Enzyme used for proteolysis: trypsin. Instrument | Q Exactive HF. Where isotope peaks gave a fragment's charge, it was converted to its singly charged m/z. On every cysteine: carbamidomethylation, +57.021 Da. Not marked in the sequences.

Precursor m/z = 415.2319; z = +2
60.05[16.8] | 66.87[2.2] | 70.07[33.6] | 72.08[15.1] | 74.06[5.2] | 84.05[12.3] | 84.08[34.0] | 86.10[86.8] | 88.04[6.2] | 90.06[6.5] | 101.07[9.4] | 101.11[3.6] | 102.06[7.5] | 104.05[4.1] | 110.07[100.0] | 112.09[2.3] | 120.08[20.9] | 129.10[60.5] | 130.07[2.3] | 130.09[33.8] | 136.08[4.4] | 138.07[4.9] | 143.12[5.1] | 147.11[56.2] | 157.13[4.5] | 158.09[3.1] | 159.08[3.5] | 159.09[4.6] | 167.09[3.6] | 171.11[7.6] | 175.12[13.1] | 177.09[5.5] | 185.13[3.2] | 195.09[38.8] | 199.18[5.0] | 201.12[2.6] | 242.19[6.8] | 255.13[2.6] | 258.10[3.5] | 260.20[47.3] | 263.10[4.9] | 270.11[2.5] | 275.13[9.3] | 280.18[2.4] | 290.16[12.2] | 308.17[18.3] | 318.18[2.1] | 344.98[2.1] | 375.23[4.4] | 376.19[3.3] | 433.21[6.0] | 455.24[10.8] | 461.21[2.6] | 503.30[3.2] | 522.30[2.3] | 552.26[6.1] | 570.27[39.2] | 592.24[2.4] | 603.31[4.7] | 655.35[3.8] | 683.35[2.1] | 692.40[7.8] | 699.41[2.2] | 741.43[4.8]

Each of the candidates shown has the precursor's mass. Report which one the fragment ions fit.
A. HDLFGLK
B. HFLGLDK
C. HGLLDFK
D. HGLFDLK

D = HGLFDLK.

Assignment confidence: high, 99%
Peak labels: 84.08 (immonium K-NH3), 86.10 (immonium L/I), 88.04 (immonium D), 101.11 (immonium K), 110.07 (immonium H), 120.08 (immonium F), 129.10 (y1-H2O+), 130.09 (y1-NH3+), 143.12 (int GL-CO), 147.11 (y1+), 167.09 (a2+), 171.11 (int GL), 195.09 (b2+), 242.19 (y2-H2O+), 260.20 (y2+), 263.10 (int FD), 280.18 (a3+), 290.16 (b3-H2O+), 308.17 (b3+), 318.18 (int GLF), 375.23 (y3+), 376.19 (int LFD), 433.21 (int GLFD), 455.24 (b4+), 522.30 (y4+), 552.26 (b5-H2O+), 570.27 (b5+), 655.35 (a6+), 683.35 (b6+), 692.40 (y6+)